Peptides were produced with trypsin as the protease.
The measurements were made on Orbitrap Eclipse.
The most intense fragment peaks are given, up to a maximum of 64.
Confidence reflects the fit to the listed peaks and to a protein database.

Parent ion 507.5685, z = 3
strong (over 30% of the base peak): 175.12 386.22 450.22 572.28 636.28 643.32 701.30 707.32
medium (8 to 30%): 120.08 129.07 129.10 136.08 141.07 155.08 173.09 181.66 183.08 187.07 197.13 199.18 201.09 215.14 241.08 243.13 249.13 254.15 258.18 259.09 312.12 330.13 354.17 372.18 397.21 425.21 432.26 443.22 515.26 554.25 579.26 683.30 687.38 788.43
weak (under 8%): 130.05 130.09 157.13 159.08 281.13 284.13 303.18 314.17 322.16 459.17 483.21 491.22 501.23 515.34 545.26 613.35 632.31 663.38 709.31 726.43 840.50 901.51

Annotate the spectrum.
572.28	y6-CH4SO+
636.28	y6+
450.22	y4+
643.32	y7-CH4SO+
707.32	y7+
386.22	y4-CH4SO+
175.12	y1+
701.30	b6+
372.18	internal ELE
425.21	b4-H2O+
554.25	b5-H2O+
330.13	b3+
515.26	y5-CH4SO+
579.26	y5+
354.17	y7++
312.12	b3-H2O+
443.22	b4+
183.08	b2-H2O+
683.30	b6-H2O+
201.09	b2+
173.09	a2+
501.23	internal ELEE
281.13	y5-H2O++
314.17	internal AEL
322.16	y2+

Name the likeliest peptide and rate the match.
EAELEEIAGEGAM[Oxidation]R (99%)

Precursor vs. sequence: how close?
Compared with the calculated m/z (507.5681), the error amounts to +0.8 ppm.

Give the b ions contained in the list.
b2, b3, b4 and b6.

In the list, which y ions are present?
y1, y2, y4, y5, y6 and y7.

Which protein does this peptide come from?
Protein translocase subunit SecA 1 (secA1, P9WGP5), residues 751 to 764.